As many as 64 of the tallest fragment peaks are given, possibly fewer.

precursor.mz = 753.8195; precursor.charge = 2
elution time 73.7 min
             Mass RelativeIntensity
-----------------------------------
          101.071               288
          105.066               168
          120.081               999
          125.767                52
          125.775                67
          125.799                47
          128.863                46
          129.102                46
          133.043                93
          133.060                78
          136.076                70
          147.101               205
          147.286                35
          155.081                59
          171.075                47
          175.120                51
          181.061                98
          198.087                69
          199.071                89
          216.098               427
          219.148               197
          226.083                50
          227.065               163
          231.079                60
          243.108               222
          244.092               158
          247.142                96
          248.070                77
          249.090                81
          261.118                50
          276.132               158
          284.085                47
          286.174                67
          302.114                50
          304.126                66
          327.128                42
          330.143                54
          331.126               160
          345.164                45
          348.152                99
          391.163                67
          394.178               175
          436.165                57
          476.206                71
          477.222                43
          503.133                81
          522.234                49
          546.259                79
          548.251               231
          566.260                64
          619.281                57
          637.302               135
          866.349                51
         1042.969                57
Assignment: FVM[Oxidation]TAASC[Carbamidomethyl]FQSQN - 99%
Modifications: oxidation on M3 and carbamidomethylation on C8; Error: -2.3 ppm; Matched intensity: 70%; Bonds covered: 8 of 12; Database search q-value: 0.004; Source protein: Azurocidin (AZU1, P20160); Species: Homo sapiens; Measured neutral mass: 1505.624 Da; Peptide ends: one end was not made by the enzyme; Order not fixed by the main ion series: F1-V2, T4-A5, S7-F9
Peak identities:
133.060	y1
261.118	y2
348.152	y3
476.206	y4
247.142	b2
394.178	b3
566.260	b5
637.302	b6
243.108	y2-H2O
244.092	y2-NH3
330.143	y3-H2O
331.126	y3-NH3
477.222	b4-H2O
548.251	b5-H2O
619.281	b6-H2O
866.349	b8-H2O
219.148	a2
198.087	int QS-H2O
216.098	int QS
231.079	int M[Oxidation]T-H2O
248.070	int SC[Carbamidomethyl]
249.090	int M[Oxidation]T
276.132	int FQ
391.163	int M[Oxidation]TAA
436.165	int C[Carbamidomethyl]FQ
101.071	Q immonium
120.081	F immonium
133.043	C(cam) immonium

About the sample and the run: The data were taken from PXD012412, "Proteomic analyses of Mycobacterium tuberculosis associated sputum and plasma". The study's record names Mycobacterium tuberculosis and Homo sapiens. Proteolysis: trypsin. Mass spectrometer Q Exactive, fragmentation HCD.